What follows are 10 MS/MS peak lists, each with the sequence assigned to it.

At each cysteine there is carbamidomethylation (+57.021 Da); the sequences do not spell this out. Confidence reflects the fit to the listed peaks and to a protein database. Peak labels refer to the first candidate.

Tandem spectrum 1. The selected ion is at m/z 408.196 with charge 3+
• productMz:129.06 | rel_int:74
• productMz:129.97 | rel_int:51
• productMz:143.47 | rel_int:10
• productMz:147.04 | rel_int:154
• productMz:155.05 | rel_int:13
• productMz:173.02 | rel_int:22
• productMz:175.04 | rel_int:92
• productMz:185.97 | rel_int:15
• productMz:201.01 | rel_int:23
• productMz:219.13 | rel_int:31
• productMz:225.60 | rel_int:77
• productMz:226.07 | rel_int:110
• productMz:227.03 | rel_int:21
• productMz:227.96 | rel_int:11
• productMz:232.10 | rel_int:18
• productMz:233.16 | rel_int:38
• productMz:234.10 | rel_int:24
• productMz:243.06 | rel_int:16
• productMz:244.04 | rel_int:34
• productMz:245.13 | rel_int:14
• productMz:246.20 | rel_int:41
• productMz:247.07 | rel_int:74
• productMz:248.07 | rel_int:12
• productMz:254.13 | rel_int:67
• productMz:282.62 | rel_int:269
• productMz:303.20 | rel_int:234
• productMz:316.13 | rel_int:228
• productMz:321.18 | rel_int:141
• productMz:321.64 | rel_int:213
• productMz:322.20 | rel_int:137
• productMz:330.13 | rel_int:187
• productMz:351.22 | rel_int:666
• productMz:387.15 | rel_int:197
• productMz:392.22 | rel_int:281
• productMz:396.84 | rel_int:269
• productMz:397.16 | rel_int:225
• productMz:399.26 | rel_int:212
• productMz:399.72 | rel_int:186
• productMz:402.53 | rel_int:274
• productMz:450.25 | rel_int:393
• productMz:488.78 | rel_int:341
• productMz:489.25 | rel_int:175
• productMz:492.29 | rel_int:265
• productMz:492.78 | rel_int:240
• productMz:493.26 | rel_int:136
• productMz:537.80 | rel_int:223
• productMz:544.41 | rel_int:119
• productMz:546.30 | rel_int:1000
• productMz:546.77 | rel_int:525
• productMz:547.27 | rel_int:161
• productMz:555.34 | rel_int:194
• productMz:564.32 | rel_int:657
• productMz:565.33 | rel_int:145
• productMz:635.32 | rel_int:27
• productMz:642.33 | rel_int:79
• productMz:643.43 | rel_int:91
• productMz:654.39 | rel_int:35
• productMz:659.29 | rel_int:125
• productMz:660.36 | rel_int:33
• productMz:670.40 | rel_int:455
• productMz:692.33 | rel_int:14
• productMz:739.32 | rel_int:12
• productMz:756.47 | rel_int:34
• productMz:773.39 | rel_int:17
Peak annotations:
ion	m/z
y1 +R	175.04
y2 +Q	303.20
y3 +F	450.25
y4 +N	564.32
y4^2	282.62
y5 +A	635.32
y6 +G	692.33
y8^2 +RQ	488.78
y9^2 +D	546.77
b2 +MD	247.07
b6	659.29
b6^2	330.13
b7 +N	773.39
b7^2	387.15
b6-NH3	642.33
b6-H2O^2	321.18
a2	219.13
y4+i	565.33
b6+i	660.36
Candidate: MDRQGANFQR, 99%

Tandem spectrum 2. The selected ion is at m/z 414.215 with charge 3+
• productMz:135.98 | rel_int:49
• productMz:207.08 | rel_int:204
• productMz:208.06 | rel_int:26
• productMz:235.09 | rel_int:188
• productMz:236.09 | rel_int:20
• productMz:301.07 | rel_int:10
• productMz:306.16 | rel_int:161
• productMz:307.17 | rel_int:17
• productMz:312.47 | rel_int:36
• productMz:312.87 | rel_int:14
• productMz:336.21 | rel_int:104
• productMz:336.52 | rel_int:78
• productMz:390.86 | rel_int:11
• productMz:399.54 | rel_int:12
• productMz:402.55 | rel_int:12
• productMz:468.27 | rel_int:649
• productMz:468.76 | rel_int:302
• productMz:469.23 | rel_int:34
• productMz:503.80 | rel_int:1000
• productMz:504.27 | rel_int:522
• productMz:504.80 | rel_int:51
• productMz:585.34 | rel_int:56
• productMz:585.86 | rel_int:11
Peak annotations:
ion	m/z
y8^2	468.27
y9^2 +A	503.80
y9^3	336.21
y10^2 +Y	585.34
b2 +AY	235.09
b3 +A	306.16
a2	207.08
imm. Y	135.98
Candidate: AYAPGQHGQRR, 90%

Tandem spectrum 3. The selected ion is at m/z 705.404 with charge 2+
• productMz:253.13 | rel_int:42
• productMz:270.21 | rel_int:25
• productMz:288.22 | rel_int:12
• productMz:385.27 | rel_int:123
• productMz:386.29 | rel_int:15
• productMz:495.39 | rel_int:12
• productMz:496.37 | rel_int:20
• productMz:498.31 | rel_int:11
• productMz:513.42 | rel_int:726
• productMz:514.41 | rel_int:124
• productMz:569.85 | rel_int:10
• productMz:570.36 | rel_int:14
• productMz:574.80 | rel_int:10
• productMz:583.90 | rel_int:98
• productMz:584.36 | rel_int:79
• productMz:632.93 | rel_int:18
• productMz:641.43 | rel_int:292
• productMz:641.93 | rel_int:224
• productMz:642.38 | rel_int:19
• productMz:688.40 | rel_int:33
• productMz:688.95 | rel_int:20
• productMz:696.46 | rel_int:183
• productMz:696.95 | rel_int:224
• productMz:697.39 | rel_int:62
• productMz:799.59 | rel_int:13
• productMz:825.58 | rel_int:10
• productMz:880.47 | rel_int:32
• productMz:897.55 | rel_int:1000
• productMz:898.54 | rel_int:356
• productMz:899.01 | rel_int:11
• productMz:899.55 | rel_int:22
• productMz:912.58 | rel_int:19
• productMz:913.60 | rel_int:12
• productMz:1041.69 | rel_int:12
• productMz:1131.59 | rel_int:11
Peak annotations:
ion	m/z
y4	513.42
b7	897.55
b9^2 +LR	583.90
b7-NH3	880.47
prec-H2O^2	696.46
y4+i	514.41
b7+i	898.54
Candidate: LVREHFDLRPK, 90%

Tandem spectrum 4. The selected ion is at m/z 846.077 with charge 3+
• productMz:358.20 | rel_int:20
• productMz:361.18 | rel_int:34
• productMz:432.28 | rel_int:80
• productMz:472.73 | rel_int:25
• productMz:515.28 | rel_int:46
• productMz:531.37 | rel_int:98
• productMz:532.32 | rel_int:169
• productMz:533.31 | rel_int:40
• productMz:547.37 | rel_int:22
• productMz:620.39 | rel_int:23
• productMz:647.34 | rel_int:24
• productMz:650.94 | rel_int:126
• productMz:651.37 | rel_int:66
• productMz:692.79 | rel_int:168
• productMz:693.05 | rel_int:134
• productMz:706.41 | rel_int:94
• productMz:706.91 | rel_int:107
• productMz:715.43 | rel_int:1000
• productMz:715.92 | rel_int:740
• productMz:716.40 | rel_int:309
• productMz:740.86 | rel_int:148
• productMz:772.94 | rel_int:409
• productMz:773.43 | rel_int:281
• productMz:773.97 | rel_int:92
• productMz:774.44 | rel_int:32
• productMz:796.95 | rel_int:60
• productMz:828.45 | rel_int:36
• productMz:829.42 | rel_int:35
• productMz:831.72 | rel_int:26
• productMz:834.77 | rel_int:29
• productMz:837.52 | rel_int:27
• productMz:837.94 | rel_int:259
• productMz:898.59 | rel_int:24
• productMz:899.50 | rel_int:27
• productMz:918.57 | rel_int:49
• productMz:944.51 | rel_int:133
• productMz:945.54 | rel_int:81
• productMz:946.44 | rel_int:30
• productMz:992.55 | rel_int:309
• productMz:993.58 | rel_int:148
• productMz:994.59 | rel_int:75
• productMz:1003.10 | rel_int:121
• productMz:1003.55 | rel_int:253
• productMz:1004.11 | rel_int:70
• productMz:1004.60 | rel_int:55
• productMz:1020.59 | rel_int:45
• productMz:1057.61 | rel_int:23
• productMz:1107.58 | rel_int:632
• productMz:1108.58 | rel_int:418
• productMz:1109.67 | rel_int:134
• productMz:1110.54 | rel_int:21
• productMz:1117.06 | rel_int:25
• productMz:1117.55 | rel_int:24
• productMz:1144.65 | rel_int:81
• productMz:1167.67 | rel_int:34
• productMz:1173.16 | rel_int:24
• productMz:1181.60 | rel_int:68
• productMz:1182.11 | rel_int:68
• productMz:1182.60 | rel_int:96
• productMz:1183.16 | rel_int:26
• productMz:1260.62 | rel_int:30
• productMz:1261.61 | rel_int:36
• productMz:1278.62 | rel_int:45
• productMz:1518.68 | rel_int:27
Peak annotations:
ion	m/z
y4	532.32
y8	944.51
y9 +L	1057.61
y10 +S	1144.65
y11^2 +R	650.94
y12^2 +E	715.43
y13^2 +D	772.94
y17^3	692.79
b8	992.55
b9 +D	1107.58
b17^2	1003.10
b19^2 +PM	1117.06
b20^2 +E	1181.60
y4-NH3	515.28
y12-H2O^2	706.41
y4+i	533.31
y8+i	945.54
b8+i	993.58
b9+i	1108.58
Candidate: MITDRFLDDERSLPSVEPMER, 90%

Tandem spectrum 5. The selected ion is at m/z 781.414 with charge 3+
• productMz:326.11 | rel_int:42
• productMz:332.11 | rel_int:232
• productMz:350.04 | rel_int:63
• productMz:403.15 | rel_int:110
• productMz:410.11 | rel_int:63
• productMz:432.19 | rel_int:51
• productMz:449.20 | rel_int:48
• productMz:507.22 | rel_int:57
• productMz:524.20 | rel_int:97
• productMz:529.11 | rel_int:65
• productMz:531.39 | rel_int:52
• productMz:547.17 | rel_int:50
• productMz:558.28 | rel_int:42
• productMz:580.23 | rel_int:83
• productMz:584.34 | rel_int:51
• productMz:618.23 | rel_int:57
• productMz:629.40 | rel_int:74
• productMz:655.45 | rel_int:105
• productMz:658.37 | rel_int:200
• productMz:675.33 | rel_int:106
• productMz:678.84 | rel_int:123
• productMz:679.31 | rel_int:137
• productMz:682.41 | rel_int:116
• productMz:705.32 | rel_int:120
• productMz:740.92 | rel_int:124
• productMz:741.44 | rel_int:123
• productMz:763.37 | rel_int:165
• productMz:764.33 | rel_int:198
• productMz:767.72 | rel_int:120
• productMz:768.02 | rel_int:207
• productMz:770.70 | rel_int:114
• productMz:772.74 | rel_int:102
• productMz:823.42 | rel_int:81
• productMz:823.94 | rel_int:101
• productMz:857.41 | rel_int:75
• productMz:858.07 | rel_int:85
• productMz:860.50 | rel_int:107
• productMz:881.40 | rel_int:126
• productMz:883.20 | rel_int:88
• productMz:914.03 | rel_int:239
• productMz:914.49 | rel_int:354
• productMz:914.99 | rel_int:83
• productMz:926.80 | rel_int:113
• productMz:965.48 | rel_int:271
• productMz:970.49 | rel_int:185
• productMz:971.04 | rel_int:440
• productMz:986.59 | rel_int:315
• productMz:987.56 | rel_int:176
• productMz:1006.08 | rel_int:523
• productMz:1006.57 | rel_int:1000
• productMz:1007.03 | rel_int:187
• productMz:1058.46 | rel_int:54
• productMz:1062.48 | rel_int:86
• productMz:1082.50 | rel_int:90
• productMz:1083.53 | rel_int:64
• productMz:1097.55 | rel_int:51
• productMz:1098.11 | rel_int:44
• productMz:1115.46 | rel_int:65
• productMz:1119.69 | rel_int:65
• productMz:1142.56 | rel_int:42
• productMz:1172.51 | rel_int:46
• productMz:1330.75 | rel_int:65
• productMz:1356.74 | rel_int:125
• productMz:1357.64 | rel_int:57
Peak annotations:
ion	m/z
y3 +PES	332.11
y4 +A	403.15
y6 +II	629.40
y9 +PLF	986.59
y10 +E	1115.46
y11 +G	1172.51
b3 +ILV	326.11
b7	682.41
b13	1356.74
b13^2	679.31
b16^2 +PLF	857.41
b17^2 +I	914.03
b18^2 +I	970.49
b19^2 +A	1006.08
y10-H2O	1097.55
b9-H2O	860.50
y9+i	987.56
b13+i	1357.64
Candidate: ILVGNGQPVEYGEPLFIIAPES, 90%

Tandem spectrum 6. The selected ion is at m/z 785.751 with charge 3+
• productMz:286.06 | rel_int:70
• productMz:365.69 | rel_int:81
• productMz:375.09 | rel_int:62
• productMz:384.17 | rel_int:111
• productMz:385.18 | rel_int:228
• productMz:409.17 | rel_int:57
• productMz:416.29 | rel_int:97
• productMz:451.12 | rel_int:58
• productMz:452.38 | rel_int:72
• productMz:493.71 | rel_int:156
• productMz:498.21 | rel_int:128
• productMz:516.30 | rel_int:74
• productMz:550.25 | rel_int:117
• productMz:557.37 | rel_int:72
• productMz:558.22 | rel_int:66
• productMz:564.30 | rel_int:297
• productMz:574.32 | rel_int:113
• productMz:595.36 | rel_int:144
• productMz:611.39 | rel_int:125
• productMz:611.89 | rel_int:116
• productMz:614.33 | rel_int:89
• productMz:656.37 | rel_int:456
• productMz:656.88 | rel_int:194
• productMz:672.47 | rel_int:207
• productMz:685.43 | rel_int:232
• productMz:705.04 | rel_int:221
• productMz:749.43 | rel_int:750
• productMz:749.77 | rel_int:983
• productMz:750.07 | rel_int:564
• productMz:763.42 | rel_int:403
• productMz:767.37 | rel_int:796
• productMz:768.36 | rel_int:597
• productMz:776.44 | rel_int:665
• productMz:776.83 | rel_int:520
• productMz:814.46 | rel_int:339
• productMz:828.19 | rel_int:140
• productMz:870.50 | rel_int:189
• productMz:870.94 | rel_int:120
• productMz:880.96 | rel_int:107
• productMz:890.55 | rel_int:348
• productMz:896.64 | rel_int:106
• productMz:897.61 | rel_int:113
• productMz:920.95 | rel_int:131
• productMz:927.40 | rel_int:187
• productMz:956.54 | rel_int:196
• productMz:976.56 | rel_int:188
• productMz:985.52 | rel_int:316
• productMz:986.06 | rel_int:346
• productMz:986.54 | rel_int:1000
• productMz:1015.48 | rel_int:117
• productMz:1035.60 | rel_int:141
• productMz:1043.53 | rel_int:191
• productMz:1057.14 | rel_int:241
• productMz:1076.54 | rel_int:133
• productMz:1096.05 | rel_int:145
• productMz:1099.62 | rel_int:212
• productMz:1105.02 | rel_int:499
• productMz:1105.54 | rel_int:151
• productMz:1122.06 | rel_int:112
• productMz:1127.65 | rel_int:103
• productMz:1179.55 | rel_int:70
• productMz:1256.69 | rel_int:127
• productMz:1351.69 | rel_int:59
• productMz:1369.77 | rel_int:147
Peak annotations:
ion	m/z
y5	574.32
y7 +DS	776.44
y9 +PL	986.54
y9^2	493.71
y10 +L	1099.62
y10^2	550.25
y11^2 +Q	614.33
y14^2 +SAL	749.77
y16^2 +DF	880.96
y20^2	1057.14
b6	595.36
b10	1015.48
b12 +LQ	1256.69
b13 +L	1369.77
b13^2	685.43
b21^2	1105.02
y5-NH3	557.37
y15-H2O^2	814.46
b13-H2O	1351.69
b21-H2O^2	1096.05
Candidate: ELPIAADFSALQLPLDSGQEIK, 90%

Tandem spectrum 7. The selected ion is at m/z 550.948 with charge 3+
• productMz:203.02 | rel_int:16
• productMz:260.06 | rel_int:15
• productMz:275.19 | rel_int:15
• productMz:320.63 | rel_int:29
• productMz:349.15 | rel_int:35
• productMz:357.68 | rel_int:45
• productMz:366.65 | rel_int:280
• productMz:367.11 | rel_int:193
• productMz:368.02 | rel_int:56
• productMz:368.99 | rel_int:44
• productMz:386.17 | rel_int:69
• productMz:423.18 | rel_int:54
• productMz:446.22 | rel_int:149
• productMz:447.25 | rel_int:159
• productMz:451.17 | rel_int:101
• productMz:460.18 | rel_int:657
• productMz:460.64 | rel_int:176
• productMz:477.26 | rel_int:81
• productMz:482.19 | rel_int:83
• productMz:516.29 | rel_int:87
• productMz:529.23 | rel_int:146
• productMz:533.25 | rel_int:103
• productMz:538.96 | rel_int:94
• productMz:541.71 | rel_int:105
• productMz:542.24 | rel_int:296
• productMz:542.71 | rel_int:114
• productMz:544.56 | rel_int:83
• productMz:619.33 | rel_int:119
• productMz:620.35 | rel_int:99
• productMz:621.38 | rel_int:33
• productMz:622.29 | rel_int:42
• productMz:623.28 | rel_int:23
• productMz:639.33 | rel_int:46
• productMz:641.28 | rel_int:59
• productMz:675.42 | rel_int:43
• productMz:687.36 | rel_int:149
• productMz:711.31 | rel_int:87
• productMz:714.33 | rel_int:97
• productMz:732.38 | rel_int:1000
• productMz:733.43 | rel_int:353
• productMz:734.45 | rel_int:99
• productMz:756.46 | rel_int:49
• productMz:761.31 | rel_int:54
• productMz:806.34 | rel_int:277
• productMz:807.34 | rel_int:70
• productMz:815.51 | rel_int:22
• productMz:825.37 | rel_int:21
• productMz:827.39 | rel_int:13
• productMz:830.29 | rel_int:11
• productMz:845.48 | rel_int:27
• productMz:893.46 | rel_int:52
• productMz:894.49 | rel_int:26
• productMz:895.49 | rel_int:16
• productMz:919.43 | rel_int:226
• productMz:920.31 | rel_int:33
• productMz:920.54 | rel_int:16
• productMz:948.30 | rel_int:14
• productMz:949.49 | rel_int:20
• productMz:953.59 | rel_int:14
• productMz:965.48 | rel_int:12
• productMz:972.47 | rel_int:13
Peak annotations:
ion	m/z
y5	447.25
y8 +PTS	732.38
y8^2	366.65
y9 +I	845.48
y9^2	423.18
y13^2	641.28
b7	675.42
b8 +M	806.34
b9 +I	919.43
b9^2	460.18
y6-H2O	516.29
y8-H2O	714.33
y8-H2O^2	357.68
b9-H2O^2	451.17
y8+i	733.43
b8+i	807.34
b9+i	920.31
Candidate: ARAASMSMIPTSTGAAK, 90%

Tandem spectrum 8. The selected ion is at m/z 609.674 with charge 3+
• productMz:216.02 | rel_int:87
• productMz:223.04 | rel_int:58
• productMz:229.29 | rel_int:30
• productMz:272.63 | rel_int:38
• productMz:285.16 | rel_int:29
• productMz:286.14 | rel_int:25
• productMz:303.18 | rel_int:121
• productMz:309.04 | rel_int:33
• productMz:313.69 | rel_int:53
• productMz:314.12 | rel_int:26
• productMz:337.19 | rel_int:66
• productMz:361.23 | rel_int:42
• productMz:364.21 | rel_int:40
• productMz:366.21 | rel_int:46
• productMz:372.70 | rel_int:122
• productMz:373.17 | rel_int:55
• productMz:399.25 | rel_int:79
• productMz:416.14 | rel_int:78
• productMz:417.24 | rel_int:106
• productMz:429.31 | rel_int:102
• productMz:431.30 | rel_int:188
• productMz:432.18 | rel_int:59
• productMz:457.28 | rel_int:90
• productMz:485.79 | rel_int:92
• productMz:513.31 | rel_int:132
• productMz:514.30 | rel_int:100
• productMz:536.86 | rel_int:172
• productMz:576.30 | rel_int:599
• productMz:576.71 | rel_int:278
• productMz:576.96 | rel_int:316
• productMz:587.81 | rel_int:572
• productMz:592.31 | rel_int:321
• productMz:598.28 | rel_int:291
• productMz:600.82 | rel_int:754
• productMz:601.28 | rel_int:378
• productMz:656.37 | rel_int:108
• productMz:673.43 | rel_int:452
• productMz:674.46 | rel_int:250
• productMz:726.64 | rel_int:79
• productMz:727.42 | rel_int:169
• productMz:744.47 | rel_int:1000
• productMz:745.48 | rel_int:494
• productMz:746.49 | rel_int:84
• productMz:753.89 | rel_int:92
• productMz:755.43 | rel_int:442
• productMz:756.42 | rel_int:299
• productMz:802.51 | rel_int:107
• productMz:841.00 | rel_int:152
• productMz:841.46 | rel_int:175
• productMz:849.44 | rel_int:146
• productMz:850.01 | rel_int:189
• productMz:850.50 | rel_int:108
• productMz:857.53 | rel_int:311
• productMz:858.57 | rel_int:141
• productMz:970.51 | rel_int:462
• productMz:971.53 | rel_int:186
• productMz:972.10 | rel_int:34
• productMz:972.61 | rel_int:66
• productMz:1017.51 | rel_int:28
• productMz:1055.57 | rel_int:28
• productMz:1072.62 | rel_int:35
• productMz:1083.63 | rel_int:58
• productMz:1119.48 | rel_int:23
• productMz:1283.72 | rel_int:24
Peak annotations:
ion	m/z
y2 +RK	303.18
y3 +Q	431.30
y4^2 +L	272.63
y5 +E	673.43
y5^2	337.19
y6 +A	744.47
y6^2	372.70
y7 +I	857.53
y7^2	429.31
y9 +SQ	1072.62
y9^2	536.86
y10^2 +E	601.28
b3 +RLE	399.25
b4 +N	513.31
b5^2 +L	313.69
b6 +E	755.43
b8 +SQ	970.51
b8^2	485.79
b9 +I	1083.63
b11 +AE	1283.72
b14^2 +LQR	841.00
y2-H2O	285.16
y5-NH3	656.37
y10-H2O^2	592.31
b13-H2O^2	753.89
y6-NH3 or a6	727.42
y3+i	432.18
y5+i	674.46
y6+i	745.48
y7+i	858.57
b8+i	971.53
Candidate: RLENLESQIAELQRK, 99%

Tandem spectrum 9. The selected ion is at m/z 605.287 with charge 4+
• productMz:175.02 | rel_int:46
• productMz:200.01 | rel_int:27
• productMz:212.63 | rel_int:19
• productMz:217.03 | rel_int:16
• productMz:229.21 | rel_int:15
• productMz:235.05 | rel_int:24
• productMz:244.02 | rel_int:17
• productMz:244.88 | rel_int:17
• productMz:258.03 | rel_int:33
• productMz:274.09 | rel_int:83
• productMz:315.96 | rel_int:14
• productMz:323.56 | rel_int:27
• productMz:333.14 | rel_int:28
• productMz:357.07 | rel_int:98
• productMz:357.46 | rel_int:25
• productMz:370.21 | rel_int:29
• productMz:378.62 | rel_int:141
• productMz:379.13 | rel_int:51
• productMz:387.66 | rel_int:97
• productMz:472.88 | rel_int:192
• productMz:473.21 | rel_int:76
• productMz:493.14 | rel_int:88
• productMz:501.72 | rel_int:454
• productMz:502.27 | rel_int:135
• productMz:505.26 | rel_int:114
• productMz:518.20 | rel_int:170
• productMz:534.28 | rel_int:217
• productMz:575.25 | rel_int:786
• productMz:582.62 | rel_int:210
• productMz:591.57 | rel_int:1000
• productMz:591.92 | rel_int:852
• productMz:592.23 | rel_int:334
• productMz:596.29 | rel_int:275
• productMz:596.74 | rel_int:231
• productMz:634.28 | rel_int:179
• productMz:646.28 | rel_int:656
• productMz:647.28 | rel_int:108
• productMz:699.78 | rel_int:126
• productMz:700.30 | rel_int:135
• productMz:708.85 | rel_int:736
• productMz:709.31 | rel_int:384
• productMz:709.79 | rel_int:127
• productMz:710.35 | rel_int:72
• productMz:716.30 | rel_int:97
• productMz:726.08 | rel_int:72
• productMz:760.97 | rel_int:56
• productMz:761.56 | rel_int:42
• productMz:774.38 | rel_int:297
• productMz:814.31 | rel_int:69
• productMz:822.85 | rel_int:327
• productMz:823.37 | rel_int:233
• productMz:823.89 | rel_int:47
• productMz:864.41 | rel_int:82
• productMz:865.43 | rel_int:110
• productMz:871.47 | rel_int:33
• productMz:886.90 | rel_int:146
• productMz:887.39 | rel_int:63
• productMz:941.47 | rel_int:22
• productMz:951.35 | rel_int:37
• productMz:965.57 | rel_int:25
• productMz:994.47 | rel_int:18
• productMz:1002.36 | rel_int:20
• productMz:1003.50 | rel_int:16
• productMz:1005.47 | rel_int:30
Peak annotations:
ion	m/z
y1 +R	175.02
y2 +V	274.09
y4 +DE	518.20
y5 +G	575.25
y6 +A	646.28
y6^2	323.56
y7 +Q	774.38
y7^2	387.66
y9 +PM	1002.36
y9^2	501.72
b2 +HP	235.05
b13^2	708.85
b13^3	472.88
b14^3 +P	505.26
b15^2 +M	822.85
b16^2 +Q	886.90
b16^3	591.57
b18^3 +AG	634.28
b13-H2O^2	699.78
y6+i	647.28
y9+i	1003.50
Candidate: HPAALSLDSHHSYPMQAGDEVR, 99%

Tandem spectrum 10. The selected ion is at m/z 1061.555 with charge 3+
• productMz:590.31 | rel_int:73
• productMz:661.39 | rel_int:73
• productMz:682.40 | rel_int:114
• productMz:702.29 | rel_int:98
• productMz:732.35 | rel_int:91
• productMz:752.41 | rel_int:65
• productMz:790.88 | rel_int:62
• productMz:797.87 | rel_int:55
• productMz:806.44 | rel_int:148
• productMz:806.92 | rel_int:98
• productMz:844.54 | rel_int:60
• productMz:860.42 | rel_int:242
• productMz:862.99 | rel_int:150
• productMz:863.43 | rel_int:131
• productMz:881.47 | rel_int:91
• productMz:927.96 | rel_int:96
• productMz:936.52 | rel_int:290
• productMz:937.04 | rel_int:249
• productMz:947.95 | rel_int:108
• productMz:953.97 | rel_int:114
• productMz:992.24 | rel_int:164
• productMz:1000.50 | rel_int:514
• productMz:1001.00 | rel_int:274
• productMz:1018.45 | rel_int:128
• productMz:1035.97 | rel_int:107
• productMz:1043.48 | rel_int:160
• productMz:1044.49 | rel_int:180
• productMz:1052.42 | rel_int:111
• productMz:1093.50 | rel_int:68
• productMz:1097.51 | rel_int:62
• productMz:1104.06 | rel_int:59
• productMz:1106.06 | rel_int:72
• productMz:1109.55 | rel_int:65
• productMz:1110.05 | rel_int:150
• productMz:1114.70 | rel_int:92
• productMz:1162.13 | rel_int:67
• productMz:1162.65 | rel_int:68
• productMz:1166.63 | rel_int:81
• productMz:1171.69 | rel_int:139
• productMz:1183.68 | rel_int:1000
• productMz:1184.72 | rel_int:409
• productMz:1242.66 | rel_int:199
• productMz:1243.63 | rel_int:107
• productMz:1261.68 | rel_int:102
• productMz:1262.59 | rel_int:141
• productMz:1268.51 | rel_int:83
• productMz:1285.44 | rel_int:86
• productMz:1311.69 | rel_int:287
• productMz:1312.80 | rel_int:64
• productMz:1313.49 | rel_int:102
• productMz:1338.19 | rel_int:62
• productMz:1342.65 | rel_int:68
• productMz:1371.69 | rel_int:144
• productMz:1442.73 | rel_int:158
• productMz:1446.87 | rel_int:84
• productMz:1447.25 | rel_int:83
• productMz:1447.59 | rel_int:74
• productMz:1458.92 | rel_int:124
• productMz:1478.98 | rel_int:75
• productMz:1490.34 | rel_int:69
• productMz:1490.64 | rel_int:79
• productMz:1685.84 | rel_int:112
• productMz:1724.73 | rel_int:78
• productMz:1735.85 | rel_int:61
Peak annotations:
ion	m/z
y6	590.31
y7 +A	661.39
y8 +A	732.35
y9 +Q	860.42
y12 +PLI	1183.68
y13 +Q	1311.69
y14 +F	1458.92
b8	752.41
b15^2	806.44
b16 +L	1724.73
b16^2	862.99
b17^2 +F	936.52
b20^2 +QPL	1106.06
b21^2 +I	1162.13
b23^2 +QA	1261.68
b27^2	1446.87
b28^2 +S	1490.34
y12-NH3	1166.63
b12-H2O	1262.59
b18^2 or y28^3	1000.50
y12+i	1184.72
y13+i	1312.80
Candidate: LAAVLQGVHNNYDTDLFQPLIQAAADISGK, 90%

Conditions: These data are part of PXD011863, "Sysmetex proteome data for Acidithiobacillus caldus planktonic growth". Taxon: Acidithiobacillus caldus. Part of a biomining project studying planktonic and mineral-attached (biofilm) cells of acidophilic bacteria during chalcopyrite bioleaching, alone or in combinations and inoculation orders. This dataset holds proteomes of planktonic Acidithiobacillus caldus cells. The protease used was trypsin. These spectra were measured on LTQ Orbitrap Elite. The fragment scans are low resolution (about ±0.5 m/z).